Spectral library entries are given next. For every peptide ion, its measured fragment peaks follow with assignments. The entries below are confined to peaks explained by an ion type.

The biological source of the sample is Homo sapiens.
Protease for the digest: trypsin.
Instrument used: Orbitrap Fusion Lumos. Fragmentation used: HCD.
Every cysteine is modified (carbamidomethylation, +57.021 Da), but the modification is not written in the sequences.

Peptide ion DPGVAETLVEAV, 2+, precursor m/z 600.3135
<pre>
118.086: 52 (y1)
171.113: 17 (y2-H2O)
189.123: 58 (y2)
228.135: 50 (internal-GVA)
254.151: 21 (internal-PGV)
270.109: 19 (b3)
300.157: 16 (y3-H2O)
325.188: 17 (internal-PGVA)
369.178: 16 (b4)
440.216: 24 (b5)
454.231: 21 (internal-PGVAE)
569.262: 24 (b6)
652.296: 24 (b7-H2O)
670.307: 44 (b7)
765.381: 59 (b8-H2O)
783.391: 100 (b8)
882.460: 61 (b9)
1011.508: 25 (b10)
</pre>
ID confidence: 99%

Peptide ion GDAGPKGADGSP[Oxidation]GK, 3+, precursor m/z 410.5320
<pre>
129.102: 100 (y1-H2O)
130.087: 28 (y1-NH3)
145.061: 16 (a2)
147.113: 61 (y1)
173.056: 30 (b2)
186.124: 13 (y2-H2O)
204.135: 13 (y2)
244.094: 13 (b3)
317.183: 78 (y3)
319.155: 15 (b8-NH3²⁺)
416.712: 11 (y9²⁺)
461.238: 19 (y5)
465.241: 16 (y10²⁺)
493.751: 16 (y11²⁺)
529.269: 17 (y12²⁺)
704.324: 47 (y8)
832.422: 15 (y9)
</pre>
ID confidence: 90%